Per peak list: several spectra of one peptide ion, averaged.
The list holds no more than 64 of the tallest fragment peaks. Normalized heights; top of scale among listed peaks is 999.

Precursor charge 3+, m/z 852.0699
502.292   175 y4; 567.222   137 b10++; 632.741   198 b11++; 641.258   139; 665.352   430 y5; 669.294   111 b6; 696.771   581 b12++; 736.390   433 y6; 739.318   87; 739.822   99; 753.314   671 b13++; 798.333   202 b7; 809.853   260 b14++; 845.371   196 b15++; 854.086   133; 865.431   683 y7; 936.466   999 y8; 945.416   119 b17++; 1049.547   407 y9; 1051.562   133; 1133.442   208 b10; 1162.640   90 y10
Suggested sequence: M[Oxidation]VHN[Deamidated]GIEYGDMQLIAEAYDVLR (99%)
Modifications: oxidation on M1 and deamidation on N4
Molecular formula: C111H172N28O37S2
Matched intensity: 91%
Bond coverage: 11 of 21
Stretches of unproven order: M1-I6, Y8-D10, D19-R22

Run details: Sample organism: Zea mays. The technique used to fragment the peptides was CID.